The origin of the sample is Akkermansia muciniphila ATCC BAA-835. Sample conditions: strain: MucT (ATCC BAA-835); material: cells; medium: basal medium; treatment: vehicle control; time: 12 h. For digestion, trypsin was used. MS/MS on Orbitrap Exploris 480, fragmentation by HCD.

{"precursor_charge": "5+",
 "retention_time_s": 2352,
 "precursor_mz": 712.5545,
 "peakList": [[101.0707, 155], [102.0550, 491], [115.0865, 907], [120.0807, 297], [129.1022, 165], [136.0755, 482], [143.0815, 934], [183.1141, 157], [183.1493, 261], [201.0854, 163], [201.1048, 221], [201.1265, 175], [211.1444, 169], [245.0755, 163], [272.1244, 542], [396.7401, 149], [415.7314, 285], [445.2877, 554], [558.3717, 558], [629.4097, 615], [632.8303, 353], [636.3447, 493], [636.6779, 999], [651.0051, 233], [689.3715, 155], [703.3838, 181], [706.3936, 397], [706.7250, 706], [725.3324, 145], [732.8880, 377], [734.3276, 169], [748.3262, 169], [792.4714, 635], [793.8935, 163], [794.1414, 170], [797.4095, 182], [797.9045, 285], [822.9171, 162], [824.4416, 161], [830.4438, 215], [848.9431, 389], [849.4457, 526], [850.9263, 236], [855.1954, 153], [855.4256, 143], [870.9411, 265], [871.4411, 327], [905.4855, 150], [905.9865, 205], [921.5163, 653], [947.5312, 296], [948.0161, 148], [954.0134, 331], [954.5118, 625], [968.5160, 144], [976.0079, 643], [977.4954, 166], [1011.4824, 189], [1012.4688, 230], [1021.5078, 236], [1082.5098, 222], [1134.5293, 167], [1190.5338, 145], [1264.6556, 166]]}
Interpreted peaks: 445.2877: y4+; 558.3717: y5+; 629.4097: y6+; 792.4714: y7+; 396.7401: y7++; 921.5163: y8+; 1264.6556: y11+; 632.8303: y11++; 689.3715: y12++; 732.8880: y13++; 797.4095: y14++; 870.9411: y15++; 976.0079: y17++; 651.0051: y17+++; 143.0815: b2+; 272.1244: b3+; 748.3262: b13++; 129.1022: y1-H2O+; 1082.5098: b19-H2O++; 115.0865: a2+; 183.1493: int(LP-CO); 201.0854: int(AE); 211.1444: int(LP); 245.0755: int(DE); 101.0707: immonium Q; 102.0550: immonium E; 120.0807: immonium F; 136.0755: immonium Y; 797.9045: y14++ isotope; 871.4411: y15++ isotope
Assignment: AAEVQNNQDNHHHLPLFESIDEVEYAIAARK (0.90)
PTMs: none; Error: +2.1 ppm; Share of listed intensity explained: 55%; Backbone bonds with an ion: 14 of 30; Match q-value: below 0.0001; From protein: DNA-directed RNA polymerase subunit beta' (rpoC, B2UQY1); Taxon: Akkermansia muciniphila; Measured neutral mass: 3557.736 Da; Order taken from the database: V4-H13, P15-L16, D21-V23, A28-K31